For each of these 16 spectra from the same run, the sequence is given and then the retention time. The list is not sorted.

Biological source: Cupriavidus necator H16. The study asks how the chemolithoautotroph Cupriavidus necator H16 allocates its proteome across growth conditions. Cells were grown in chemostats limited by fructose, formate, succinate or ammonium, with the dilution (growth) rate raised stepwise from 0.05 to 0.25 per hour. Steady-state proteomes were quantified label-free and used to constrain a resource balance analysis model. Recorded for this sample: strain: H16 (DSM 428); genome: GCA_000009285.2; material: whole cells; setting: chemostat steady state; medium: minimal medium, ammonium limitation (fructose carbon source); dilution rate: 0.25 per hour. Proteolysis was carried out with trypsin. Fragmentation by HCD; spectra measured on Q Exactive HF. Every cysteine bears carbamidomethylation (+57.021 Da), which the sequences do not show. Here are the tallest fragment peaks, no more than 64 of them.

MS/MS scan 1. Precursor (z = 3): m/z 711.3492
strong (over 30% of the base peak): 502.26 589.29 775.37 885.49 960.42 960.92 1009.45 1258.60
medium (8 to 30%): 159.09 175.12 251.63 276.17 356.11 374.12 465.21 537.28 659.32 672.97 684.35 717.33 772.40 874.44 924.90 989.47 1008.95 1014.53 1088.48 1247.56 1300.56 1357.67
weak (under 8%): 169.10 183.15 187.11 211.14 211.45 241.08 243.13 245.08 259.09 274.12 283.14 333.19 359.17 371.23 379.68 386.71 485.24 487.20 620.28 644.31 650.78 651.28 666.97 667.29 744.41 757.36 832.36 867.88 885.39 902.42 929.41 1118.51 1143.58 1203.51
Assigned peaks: 159.09 [imm. W] | 175.12 [y1] | 241.08 [int EE-H2O] | 243.13 [int IE] | 245.08 [int ED] | 251.63 [y4 2+] | 259.09 [int EE] | 274.12 [int WS] | 276.17 [y2] | 356.11 [int EED-H2O] | 371.23 [b3] | 374.12 [int EED] | 379.68 [y6-NH3 2+] | 386.71 [b6 2+] | 485.24 [y4-NH3] | 487.20 [int IEED] | 502.26 [y4] | 589.29 [y5] | 659.32 [b5] | 744.41 [a6] | 757.36 [y6-H2O] | 772.40 [b6] | 775.37 [y6] | 874.44 [y7] | 885.49 [b7] | 989.47 [y8] | 1014.53 [b8] | 1118.51 [y9] | 1143.58 [b9] | 1247.56 [y10] | 1258.60 [b10] | 1357.67 [b11]
Peptide candidates:
- KIECQLIEEDVWSPETR (prob. 99%)
Eluted at 44.1 min

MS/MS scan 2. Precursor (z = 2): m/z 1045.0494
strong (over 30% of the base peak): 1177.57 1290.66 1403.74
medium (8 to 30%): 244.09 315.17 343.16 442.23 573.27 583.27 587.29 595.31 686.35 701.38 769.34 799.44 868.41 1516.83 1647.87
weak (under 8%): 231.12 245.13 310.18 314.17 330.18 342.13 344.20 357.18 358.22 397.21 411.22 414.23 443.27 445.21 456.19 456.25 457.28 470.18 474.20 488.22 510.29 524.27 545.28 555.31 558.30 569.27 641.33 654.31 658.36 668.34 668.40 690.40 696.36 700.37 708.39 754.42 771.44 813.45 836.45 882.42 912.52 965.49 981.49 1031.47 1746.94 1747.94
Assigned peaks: 231.12 [int VM] | 244.09 [b3] | 245.13 [int MI] | 310.18 [y2] | 314.17 [int DVV] | 315.17 [a4] | 330.18 [int VVM] | 342.13 [int PDE] | 343.16 [b4] | 344.20 [int VMI] | 358.22 [int MIL] | 414.23 [a5] | 442.23 [b5] | 443.27 [int VVMI] | 445.21 [int DVVM] | 457.28 [int VMIL] | 470.18 [int PDEQ] | 524.27 [y4] | 545.28 [a6] | 573.27 [b6] | 583.27 [int PDEQI] | 595.31 [y5] | 654.31 [int PDEQIA] | 658.36 [a7] | 668.34 [b7-H2O] | 686.35 [b7] | 708.39 [y6] | 771.44 [a8] | 799.44 [b8] | 836.45 [y7] | 912.52 [b9] | 965.49 [y8] | 1177.57 [y10] | 1290.66 [y11] | 1403.74 [y12] | 1516.83 [y13] | 1647.87 [y14] | 1746.94 [y15] | 1747.94 [y15 isotope]
Peptide candidates:
- GADVVMILLPDEQIADVYK (prob. 99%)
Eluted at 65.2 min

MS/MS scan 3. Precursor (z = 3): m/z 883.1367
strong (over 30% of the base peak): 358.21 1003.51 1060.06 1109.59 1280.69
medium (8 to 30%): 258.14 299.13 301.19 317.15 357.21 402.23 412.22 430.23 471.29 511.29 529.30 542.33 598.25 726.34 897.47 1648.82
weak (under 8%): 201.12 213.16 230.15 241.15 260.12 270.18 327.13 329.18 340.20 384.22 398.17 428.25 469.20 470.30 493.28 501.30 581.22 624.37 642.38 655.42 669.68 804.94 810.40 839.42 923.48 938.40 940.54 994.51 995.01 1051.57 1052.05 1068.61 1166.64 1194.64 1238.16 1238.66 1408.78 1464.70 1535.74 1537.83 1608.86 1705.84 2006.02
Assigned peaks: 213.16 [int IV] | 230.15 [int EK-CO] | 258.14 [int EK] | 260.12 [b3] | 270.18 [int GIV] | 299.13 [b4-H2O] | 301.19 [y3] | 317.15 [b4] | 327.13 [int PDN] | 329.18 [int AEK] | 340.20 [y4-H2O] | 357.21 [int SGIV] | 358.21 [y4] | 398.17 [int PDNA] | 402.23 [a5] | 412.22 [b5-H2O] | 430.23 [b5] | 469.20 [int PDNAA] | 471.29 [y5] | 501.30 [a6] | 511.29 [b6-H2O] | 529.30 [b6] | 542.33 [y6] | 598.25 [int PDNAAE] | 624.37 [b7-H2O] | 642.38 [b7] | 655.42 [y7] | 804.94 [y16 2+] | 897.47 [y18 2+] | 940.54 [y10] | 994.51 [y20-H2O 2+] | 995.01 [y20-NH3 2+] | 1003.51 [y20 2+] | 1060.06 [y21 2+] | 1068.61 [y11] | 1109.59 [y22 2+] | 1194.64 [y24 2+] | 1238.16 [y25 2+] | 1238.66 [y25 2+ isotope] | 1280.69 [y13] | 1408.78 [y14] | 1537.83 [y15] | 1608.86 [y16] | 2006.02 [y20]
Peptide candidates:
- TASGIVIPDNAAEKPDQGEVLAIGPGK (prob. 99%)
Eluted at 43.8 min

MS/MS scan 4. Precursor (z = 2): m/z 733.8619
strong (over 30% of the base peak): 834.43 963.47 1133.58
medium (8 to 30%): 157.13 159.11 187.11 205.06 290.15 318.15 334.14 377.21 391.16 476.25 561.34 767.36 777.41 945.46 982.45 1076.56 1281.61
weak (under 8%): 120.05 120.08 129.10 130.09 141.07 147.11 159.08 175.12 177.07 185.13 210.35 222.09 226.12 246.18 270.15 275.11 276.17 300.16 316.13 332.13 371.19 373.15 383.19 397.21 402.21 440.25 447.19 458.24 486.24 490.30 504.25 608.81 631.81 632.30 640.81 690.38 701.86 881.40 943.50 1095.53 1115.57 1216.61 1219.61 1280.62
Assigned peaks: 157.13 [int AL-CO] | 159.11 [a2] | 175.12 [y1] | 177.07 [int M[Oxidation]G-CO] | 185.13 [int AL] | 187.11 [b2] | 205.06 [int M[Oxidation]G] | 270.15 [b3-CH4SO] | 276.17 [y2] | 300.16 [int GIE] | 316.13 [b3-H2O] | 318.15 [int M[Oxidation]GI] | 334.14 [b3] | 373.15 [b4-H2O] | 377.21 [y3] | 391.16 [b4] | 440.25 [b5-CH4SO] | 447.19 [int M[Oxidation]GIE] | 476.25 [a5] | 486.24 [b5-H2O] | 490.30 [y4] | 504.25 [b5] | 561.34 [y5] | 608.81 [y12-CH4SO 2+] | 631.81 [y12-H2O 2+] | 632.30 [y12-NH3 2+] | 640.81 [y12 2+] | 690.38 [y6] | 701.86 [parent-CH4SO 2+] | 777.41 [y7] | 834.43 [y8] | 945.46 [y9-H2O] | 963.47 [y9] | 1076.56 [y10] | 1115.57 [y11-H2O] | 1133.58 [y11] | 1216.61 [y12-CH4SO] | 1280.62 [y12]
Peptide candidates:
- SVM[Oxidation]GIEGSEALTTR (prob. 99%)
Eluted at 31.9 min

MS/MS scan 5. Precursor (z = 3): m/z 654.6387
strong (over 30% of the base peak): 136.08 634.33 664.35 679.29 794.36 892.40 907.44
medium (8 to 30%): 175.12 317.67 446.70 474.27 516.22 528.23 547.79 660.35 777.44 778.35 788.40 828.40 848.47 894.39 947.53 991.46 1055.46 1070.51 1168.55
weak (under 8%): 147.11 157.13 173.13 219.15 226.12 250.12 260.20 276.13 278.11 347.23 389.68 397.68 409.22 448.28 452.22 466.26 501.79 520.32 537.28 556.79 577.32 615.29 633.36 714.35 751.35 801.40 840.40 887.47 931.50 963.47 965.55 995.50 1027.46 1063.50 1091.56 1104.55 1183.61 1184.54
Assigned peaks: 136.08 [imm. Y] | 175.12 [y1] | 226.12 [int PQ] | 250.12 [int NY-CO] | 276.13 [int QF] | 278.11 [int NY] | 317.67 [y5 2+] | 389.68 [b6 2+] | 397.68 [y6 2+] | 409.22 [y3] | 446.70 [b7 2+] | 452.22 [b4-CH4SO] | 516.22 [b4] | 528.23 [b8 2+] | 537.28 [y4] | 615.29 [b5-CH4SO] | 634.33 [y5] | 679.29 [b5] | 714.35 [b6-CH4SO] | 778.35 [b6] | 794.36 [y6] | 828.40 [b7-CH4SO] | 892.40 [b7] | 894.39 [b14 2+] | 907.44 [y7] | 991.46 [b8-CH4SO] | 1027.46 [a8] | 1055.46 [b8] | 1070.51 [y8] | 1104.55 [b9-CH4SO] | 1168.55 [b9] | 1184.54 [y9]
Peptide candidates:
- RM[Oxidation]PDYVNYICPQFSR (prob. 99%)
Likely interfering peptide: VGILHSLSGTM[Oxidation]AISETSLK/3 at m/z 654.02, with 147.11 [y1] | 260.20 [y2] | 347.23 [y3] | 448.28 [y4] | 520.32 [b5] | 577.32 [y5] | 664.35 [y6] | 777.44 [y7] | 848.47 [y8] | 995.50 [y9] | 1183.61 [b12]
Eluted at 41.1 min

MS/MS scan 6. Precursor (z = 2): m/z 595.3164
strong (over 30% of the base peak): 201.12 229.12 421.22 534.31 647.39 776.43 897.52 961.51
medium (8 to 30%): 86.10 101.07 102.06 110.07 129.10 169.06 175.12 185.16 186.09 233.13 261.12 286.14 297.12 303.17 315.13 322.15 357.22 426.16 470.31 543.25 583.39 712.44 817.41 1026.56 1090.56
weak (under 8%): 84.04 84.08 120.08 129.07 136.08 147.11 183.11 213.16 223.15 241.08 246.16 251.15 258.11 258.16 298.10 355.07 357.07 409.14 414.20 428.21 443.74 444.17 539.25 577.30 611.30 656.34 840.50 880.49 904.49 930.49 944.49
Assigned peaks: 84.04 [imm. E-H2O] | 86.10 [imm. L/I] | 101.07 [imm. Q] | 102.06 [imm. E] | 175.12 [y1] | 185.16 [int LV-CO] | 186.09 [int GQ] | 201.12 [a2] | 213.16 [int LV] | 229.12 [b2] | 258.11 [int QE] | 258.16 [y2-CH4SO] | 286.14 [b3] | 297.12 [int EGQ-H2O] | 315.13 [int EGQ] | 322.15 [y2] | 357.22 [y3-CH4SO] | 414.20 [b4] | 421.22 [y3] | 428.21 [int GQEL] | 443.74 [y7-H2O 2+] | 444.17 [int EGQE] | 470.31 [y4-CH4SO] | 534.31 [y4] | 583.39 [y5-CH4SO] | 647.39 [y5] | 712.44 [y6-CH4SO] | 776.43 [y6] | 840.50 [y7-CH4SO] | 897.52 [y8-CH4SO] | 904.49 [y7] | 944.49 [y8-NH3] | 961.51 [y8] | 1026.56 [y9-CH4SO] | 1090.56 [y9]
Peptide candidates:
- VEGQELLVM[Oxidation]R (prob. 99%)
Eluted at 33.0 min

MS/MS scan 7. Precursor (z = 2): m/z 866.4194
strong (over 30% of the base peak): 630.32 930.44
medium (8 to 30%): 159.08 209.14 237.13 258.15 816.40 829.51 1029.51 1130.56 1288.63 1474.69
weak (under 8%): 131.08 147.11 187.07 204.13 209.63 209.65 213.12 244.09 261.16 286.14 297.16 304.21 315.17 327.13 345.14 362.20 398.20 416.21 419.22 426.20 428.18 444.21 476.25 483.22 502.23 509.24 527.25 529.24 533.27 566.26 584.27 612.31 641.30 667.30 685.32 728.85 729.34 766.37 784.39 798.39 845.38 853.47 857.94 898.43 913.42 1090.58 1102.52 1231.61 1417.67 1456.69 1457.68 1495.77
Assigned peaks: 131.08 [a2] | 147.11 [y1] | 159.08 [b2] | 187.07 [int GE] | 204.13 [y2] | 244.09 [int GEG] | 258.15 [b3] | 261.16 [y3] | 286.14 [int VGE] | 297.16 [b4-H2O] | 315.17 [b4] | 345.14 [int GEGT] | 362.20 [y4] | 416.21 [a5] | 419.22 [y5] | 426.20 [b5-H2O] | 444.21 [b5] | 476.25 [y6] | 483.22 [b6-H2O] | 533.27 [y7] | 584.27 [b7-H2O] | 612.31 [y8-H2O] | 630.32 [y8] | 685.32 [b8-H2O] | 728.85 [y16-H2O 2+] | 729.34 [y16-NH3 2+] | 784.39 [b9-H2O] | 798.39 [y9-H2O] | 816.40 [y9] | 898.43 [b10-H2O] | 913.42 [y10-NH3] | 930.44 [y10] | 1029.51 [y11] | 1102.52 [b11] | 1130.56 [y12] | 1231.61 [y13] | 1288.63 [y14] | 1417.67 [y15] | 1456.69 [y16-H2O] | 1474.69 [y16]
Peptide candidates:
- SAVGEGTTVNWPGGGTGGK (prob. 99%)
Eluted at 34.4 min

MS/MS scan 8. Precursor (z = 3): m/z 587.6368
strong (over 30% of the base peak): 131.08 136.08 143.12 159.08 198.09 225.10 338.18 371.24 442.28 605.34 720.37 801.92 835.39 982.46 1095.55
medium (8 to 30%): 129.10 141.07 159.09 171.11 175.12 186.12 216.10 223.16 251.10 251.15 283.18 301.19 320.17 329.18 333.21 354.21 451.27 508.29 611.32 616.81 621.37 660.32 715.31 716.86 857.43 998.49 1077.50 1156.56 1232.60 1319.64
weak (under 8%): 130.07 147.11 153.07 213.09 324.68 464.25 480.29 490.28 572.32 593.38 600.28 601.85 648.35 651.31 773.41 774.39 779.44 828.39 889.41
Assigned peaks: 131.08 [a2] | 136.08 [imm. Y] | 141.07 [b2-H2O] | 143.12 [int GL-CO] | 159.08 [b2] | 171.11 [int GL] | 175.12 [y1] | 186.12 [y3 2+] | 198.09 [b3-H2O] | 216.10 [b3] | 223.16 [int HI-CO] | 225.10 [int SH] | 251.15 [int HI] | 301.19 [a4] | 320.17 [int ISH-H2O] | 324.68 [b7-H2O 2+] | 329.18 [b4] | 338.18 [int ISH] | 354.21 [y3-NH3] | 371.24 [y3] | 442.28 [y4] | 451.27 [int LISH] | 605.34 [y5] | 616.81 [y10 2+] | 648.35 [b7-H2O] | 651.31 [b12-H2O 2+] | 660.32 [b12 2+] | 716.86 [y12 2+] | 720.37 [y6] | 773.41 [y13 2+] | 779.44 [b8] | 801.92 [y14 2+] | 835.39 [y7] | 982.46 [y8] | 1095.55 [y9] | 1156.56 [b11] | 1232.60 [y10] | 1319.64 [b12]
Peptide candidates:
- GTGLISHIFDDYAPVR (prob. 99%)
Eluted at 51.8 min

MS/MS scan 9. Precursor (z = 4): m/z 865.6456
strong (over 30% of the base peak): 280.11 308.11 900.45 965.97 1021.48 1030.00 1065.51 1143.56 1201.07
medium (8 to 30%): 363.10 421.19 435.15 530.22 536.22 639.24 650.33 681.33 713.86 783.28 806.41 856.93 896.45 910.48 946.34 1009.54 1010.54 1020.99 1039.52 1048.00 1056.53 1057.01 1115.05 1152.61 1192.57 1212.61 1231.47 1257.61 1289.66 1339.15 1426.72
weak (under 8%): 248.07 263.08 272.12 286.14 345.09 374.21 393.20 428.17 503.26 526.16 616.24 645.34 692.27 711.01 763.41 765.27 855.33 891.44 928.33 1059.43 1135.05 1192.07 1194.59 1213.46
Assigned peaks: 248.07 [int SC] | 272.12 [int DGV] | 280.11 [a2] | 286.14 [int IDG] | 308.11 [b2] | 345.09 [int DSC-H2O] | 363.10 [int DSC] | 374.21 [y3] | 393.20 [a3] | 421.19 [b3] | 503.26 [y4] | 526.16 [int DSCY] | 536.22 [b4] | 645.34 [y10 2+] | 650.33 [y5] | 713.86 [y11 2+] | 763.41 [y6] | 765.27 [b6-H2O] | 783.28 [b6] | 806.41 [y13 2+] | 856.93 [y14 2+] | 891.44 [y15-H2O 2+] | 900.45 [y15 2+] | 910.48 [y7] | 928.33 [b7-H2O] | 946.34 [b7] | 965.97 [y16 2+] | 1020.99 [y17-H2O 2+] | 1021.48 [y17-NH3 2+] | 1030.00 [y17 2+] | 1039.52 [y8] | 1057.01 [y18-NH3 2+] | 1059.43 [b8] | 1065.51 [y18 2+] | 1115.05 [y19 2+] | 1135.05 [y20-NH3 2+] | 1143.56 [y20 2+] | 1152.61 [y9] | 1192.07 [y21-H2O 2+] | 1192.57 [y21-NH3 2+] | 1201.07 [y21 2+] | 1213.46 [b10-H2O] | 1231.47 [b10] | 1257.61 [y22 2+] | 1289.66 [y10] | 1339.15 [y23 2+] | 1426.72 [y11]
Peptide candidates:
- CFIDSCYIDGVAQMSTGQHHLEFLFEQAR (prob. 99%)
Eluted at 58.2 min

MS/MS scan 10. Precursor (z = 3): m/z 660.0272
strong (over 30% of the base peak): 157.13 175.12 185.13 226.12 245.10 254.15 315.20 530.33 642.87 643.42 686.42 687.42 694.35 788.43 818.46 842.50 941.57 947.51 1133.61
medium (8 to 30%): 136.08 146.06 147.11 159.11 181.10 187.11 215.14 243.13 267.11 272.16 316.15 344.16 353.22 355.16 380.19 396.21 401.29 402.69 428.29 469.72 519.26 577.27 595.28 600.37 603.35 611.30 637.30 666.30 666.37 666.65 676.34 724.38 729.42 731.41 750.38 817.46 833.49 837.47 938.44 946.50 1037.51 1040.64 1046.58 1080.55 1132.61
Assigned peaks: 147.11 [y1] | 254.15 [int GVP] | 267.11 [b2] | 315.20 [y3] | 344.16 [int VPM[Oxidation]] | 353.22 [int ALPA] | 380.19 [b3] | 396.21 [b8 2+] | 428.29 [y4] | 469.72 [b9 2+] | 519.26 [b10 2+] | 577.27 [b6-H2O] | 595.28 [b6] | 600.37 [y6] | 642.87 [y12 2+] | 676.34 [b7-H2O] | 694.35 [b7] | 729.42 [y7] | 842.50 [y8] | 938.44 [b9] | 941.57 [y9] | 1037.51 [b10] | 1040.64 [y10]
Peptide candidates:
- EHLSAGVPM[Oxidation]VVLETALPAK (prob. 99%)
Likely interfering peptide: AISVEMPTTLVR/2 at m/z 658.87, with 175.12 [y1] | 185.13 [b2] | 272.16 [b3] | 686.42 [y6] | 817.46 [y7] | 946.50 [y8] | 1132.61 [y10]
Eluted at 46.9 min

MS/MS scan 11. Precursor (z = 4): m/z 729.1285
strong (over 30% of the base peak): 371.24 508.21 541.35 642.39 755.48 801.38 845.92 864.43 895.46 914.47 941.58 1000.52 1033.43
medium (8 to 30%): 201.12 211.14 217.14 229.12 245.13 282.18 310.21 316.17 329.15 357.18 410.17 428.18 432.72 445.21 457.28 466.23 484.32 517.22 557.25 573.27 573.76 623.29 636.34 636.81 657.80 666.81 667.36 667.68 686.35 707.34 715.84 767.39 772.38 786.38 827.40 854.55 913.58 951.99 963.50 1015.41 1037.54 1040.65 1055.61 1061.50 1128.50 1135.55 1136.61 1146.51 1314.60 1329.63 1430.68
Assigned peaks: 201.12 [int ID-CO] | 211.14 [int IP] | 217.14 [a2] | 229.12 [int ID] | 245.13 [b2] | 310.21 [int PIV] | 316.17 [b3] | 329.15 [int AEQ] | 357.18 [int QID] | 432.72 [y8 2+] | 445.21 [b4] | 457.28 [int PIVF] | 466.23 [y4] | 573.27 [b5] | 636.34 [y6] | 636.81 [y12 2+] | 667.36 [y19 3+] | 686.35 [b6] | 715.84 [y14 2+] | 767.39 [y7] | 772.38 [y15 2+] | 801.38 [b7] | 845.92 [y16 2+] | 864.43 [y8] | 895.46 [y17 2+] | 914.47 [b8] | 951.99 [y18 2+] | 963.50 [y9] | 1000.52 [y19 2+] | 1061.50 [y10-NH3] | 1135.55 [y11] | 1329.63 [y13] | 1430.68 [y14]
Peptide candidates:
- MLAEQIDIPIVFITGHGDVPMAVSTMK (prob. 99%)
Eluted at 65.9 min

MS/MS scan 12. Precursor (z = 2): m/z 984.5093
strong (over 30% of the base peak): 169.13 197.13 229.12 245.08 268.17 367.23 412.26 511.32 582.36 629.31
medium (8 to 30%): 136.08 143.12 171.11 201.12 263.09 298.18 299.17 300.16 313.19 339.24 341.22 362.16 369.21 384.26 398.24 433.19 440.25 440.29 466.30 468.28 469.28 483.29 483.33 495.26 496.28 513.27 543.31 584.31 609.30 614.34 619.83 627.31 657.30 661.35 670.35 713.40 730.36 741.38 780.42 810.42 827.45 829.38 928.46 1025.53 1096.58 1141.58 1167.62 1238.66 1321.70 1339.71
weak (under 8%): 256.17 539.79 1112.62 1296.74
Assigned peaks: 143.12 [int LG-CO] | 169.13 [int PV-CO] | 171.11 [int LG] | 197.13 [int PV] | 201.12 [int VE-CO] | 229.12 [int VE] | 245.08 [y2-H2O] | 256.17 [b3] | 263.09 [y2] | 268.17 [int PVA] | 298.18 [int TPV] | 300.16 [int AVE] | 313.19 [b4] | 341.22 [int ALGV] | 362.16 [y3] | 367.23 [int PVAV] | 369.21 [int ATPV] | 384.26 [a5] | 412.26 [b5] | 433.19 [y4] | 483.33 [a6] | 496.28 [int PVAVE] | 511.32 [b6] | 513.27 [int PTAAAT] | 582.36 [b7] | 629.31 [y6] | 713.40 [b8] | 730.36 [y7] | 810.42 [b9-NH3] | 827.45 [b9] | 1096.58 [b12] | 1141.58 [y12] | 1167.62 [b13] | 1238.66 [b14] | 1321.70 [b15-H2O] | 1339.71 [b15]
Peptide candidates:
- AALGVVAMNPTAAATPVAVED (prob. 99%)
Eluted at 58.1 min

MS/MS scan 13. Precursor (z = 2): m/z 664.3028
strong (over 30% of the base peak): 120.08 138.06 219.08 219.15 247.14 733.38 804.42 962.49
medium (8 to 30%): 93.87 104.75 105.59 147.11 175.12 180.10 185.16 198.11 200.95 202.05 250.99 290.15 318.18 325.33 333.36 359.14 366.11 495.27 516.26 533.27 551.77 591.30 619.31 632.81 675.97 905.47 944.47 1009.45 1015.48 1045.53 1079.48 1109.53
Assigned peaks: 175.12 [y1] | 219.08 [b2] | 290.15 [y2] | 359.14 [b4-CH4SO] | 366.11 [b3] | 533.27 [y5] | 733.38 [y7] | 804.42 [y8] | 905.47 [y9] | 944.47 [y10-H2O] | 962.49 [y10] | 1045.53 [y11-CH4SO] | 1109.53 [y11]
Peptide candidates:
- AM[Oxidation]M[Oxidation]GTATVSGVDR (prob. 99%)
Eluted at 20.3 min

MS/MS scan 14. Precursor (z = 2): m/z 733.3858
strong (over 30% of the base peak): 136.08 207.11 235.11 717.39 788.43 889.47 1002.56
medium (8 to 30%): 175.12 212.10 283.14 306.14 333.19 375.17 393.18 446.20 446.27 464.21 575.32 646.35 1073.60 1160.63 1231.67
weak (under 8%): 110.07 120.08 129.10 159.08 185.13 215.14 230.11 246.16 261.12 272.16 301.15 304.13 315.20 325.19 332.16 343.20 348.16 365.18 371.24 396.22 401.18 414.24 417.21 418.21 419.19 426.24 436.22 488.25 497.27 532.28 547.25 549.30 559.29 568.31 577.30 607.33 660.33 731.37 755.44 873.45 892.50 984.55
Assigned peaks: 136.08 [imm. Y] | 159.08 [int AS] | 175.12 [y1] | 185.13 [int AL] | 207.11 [a2] | 212.10 [int AAS-H2O] | 215.14 [int LT] | 230.11 [int AAS] | 235.11 [b2] | 246.16 [y2] | 272.16 [int SAL] | 301.15 [int AASA] | 306.14 [b3] | 333.19 [y3] | 343.20 [int ASAL] | 365.18 [a4] | 375.17 [b4-H2O] | 393.18 [b4] | 436.22 [a5] | 446.20 [b5-H2O] | 446.27 [y4] | 464.21 [b5] | 549.30 [a6] | 559.29 [b6-H2O] | 575.32 [y5] | 577.30 [b6] | 607.33 [y13-H2O 2+] | 646.35 [y6] | 660.33 [b7-H2O] | 717.39 [y7] | 731.37 [b8-H2O] | 788.43 [y8] | 873.45 [b10-H2O] | 889.47 [y9] | 984.55 [y10-H2O] | 1002.56 [y10] | 1073.60 [y11] | 1160.63 [y12] | 1231.67 [y13]
Peptide candidates:
- YAASALTAAAELSAR (prob. 99%)
Eluted at 43.4 min

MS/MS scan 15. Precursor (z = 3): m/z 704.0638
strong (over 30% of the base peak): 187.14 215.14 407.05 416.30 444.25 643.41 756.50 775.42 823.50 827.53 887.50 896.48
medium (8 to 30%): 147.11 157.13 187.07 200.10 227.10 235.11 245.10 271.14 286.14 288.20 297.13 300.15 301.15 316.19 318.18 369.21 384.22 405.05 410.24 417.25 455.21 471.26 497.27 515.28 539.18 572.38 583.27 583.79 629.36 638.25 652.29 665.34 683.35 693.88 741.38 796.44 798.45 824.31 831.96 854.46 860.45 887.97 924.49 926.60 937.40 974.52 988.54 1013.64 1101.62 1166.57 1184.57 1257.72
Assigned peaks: 147.11 [y1] | 187.14 [y3 2+] | 215.14 [b2] | 271.14 [int AAQ] | 301.15 [int TAQ] | 316.19 [b3] | 369.21 [b4-H2O] | 384.22 [int LAAQ] | 455.21 [int PELD] | 497.27 [b5-H2O] | 515.28 [b5] | 572.38 [y5] | 583.27 [int PELDQ] | 643.41 [y6] | 741.38 [b7] | 756.50 [y7] | 798.45 [y15 2+] | 827.53 [y8] | 854.46 [b8] | 926.60 [y9] | 1013.64 [y10] | 1166.57 [b11-H2O] | 1184.57 [b11]
Peptide candidates:
- TLTAQPELDQSVALAAQLIK (prob. 99%)
Likely interfering peptide: WPQALSLAGVEIYEGVLKEEADIRK/4 at m/z 704.38, with 416.30 [y3] | 683.35 [b6] | 796.44 [b7] | 860.45 [y7] | 924.49 [b9] | 988.54 [y8] | 1101.62 [y9] | 1257.72 [y11]
Eluted at 63.6 min

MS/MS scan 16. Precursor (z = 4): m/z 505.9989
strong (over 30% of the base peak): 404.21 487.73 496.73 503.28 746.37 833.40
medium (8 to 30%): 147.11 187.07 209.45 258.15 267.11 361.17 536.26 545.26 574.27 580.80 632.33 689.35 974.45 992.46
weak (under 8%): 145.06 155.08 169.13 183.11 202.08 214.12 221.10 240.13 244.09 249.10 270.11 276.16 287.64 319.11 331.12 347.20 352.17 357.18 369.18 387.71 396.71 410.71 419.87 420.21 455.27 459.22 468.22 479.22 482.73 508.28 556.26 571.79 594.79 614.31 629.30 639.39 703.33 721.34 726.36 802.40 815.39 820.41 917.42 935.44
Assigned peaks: 145.06 [int SG] | 147.11 [y1] | 155.08 [int GP] | 187.07 [int GE] | 202.08 [int SGG] | 244.09 [int GGE] | 249.10 [b2-H2O] | 258.15 [y2-H2O] | 267.11 [b2] | 270.11 [int DGP] | 276.16 [y2] | 287.64 [b5 2+] | 331.12 [int SGGE] | 347.20 [y3] | 352.17 [b6-H2O 2+] | 357.18 [int EVGA] | 361.17 [b6 2+] | 369.18 [int VDGP] | 404.21 [y4] | 410.71 [b7 2+] | 459.22 [b8-H2O 2+] | 468.22 [b8 2+] | 487.73 [b9-H2O 2+] | 496.73 [b9 2+] | 503.28 [y5] | 536.26 [b10-H2O 2+] | 545.26 [b10 2+] | 556.26 [b5-H2O] | 574.27 [b5] | 594.79 [b11 2+] | 614.31 [y6-H2O] | 629.30 [b12-H2O 2+] | 632.33 [y6] | 689.35 [y7] | 703.33 [b6-H2O] | 721.34 [b6] | 746.37 [y8] | 802.40 [b7-H2O] | 815.39 [y9-H2O] | 820.41 [b7] | 833.40 [y9] | 917.42 [b8-H2O] | 935.44 [b8] | 974.45 [b9-H2O] | 992.46 [b9]
Peptide candidates:
- EHGLHFVDGPVSGGEVGAEK (prob. 99%)
Eluted at 31.1 min